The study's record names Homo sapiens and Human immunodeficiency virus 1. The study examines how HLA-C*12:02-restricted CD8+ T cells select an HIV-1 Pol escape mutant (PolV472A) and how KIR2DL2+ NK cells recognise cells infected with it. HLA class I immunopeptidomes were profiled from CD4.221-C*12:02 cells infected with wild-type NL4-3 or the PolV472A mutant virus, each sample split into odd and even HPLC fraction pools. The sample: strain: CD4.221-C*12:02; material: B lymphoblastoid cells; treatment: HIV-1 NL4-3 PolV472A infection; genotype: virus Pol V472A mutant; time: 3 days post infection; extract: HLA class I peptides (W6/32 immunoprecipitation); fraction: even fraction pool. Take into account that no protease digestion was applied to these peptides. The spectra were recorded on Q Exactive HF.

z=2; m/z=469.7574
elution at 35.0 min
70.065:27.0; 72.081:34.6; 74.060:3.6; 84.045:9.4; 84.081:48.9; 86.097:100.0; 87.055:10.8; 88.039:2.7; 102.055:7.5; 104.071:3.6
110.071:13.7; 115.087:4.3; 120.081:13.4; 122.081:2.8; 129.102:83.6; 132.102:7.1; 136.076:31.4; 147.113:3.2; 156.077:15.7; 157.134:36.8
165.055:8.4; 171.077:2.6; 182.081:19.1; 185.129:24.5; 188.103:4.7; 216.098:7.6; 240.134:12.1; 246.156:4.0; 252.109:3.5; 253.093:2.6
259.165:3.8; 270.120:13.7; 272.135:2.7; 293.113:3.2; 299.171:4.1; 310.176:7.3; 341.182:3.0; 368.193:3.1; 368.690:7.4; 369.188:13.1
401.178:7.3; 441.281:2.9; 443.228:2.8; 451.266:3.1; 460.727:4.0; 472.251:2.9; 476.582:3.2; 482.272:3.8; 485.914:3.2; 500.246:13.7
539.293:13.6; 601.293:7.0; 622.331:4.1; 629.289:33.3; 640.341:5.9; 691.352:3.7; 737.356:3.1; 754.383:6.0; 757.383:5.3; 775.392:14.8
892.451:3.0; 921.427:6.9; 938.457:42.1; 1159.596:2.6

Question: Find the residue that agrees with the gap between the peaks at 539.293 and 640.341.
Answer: A residue mass of 101.048, that of threonine (T), matches the observed gap of 101.048.

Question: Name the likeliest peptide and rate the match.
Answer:
- LANTGIVNH: 99%

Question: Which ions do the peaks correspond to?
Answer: 86.097 (Imm-L/I), 157.134 (a2), 72.081 (Imm-V), 185.129 (b2), 156.077 (y1), 270.120 (y2), 110.071 (Imm-H), 539.293 (y5), 369.188 (y3), 87.055 (Imm-N), 368.690 (y7-H2O²⁺), 754.383 (y7), 640.341 (y6), 622.331 (y6-H2O), 299.171 (b3), 482.272 (y4), 74.060 (Imm-T), 252.109 (y2-H2O), 737.356 (y7-NH3), 253.093 (y2-NH3)

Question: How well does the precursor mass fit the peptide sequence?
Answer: The mass error is +2.3 ppm, as the calculated m/z is 469.7563.

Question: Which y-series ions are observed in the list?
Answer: y1, y2, y3, y4, y5, y6 and y7.

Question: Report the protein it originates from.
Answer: Histone-arginine methyltransferase CARM1 (CARM1, Q86X55, Homo sapiens), residues 538 to 546.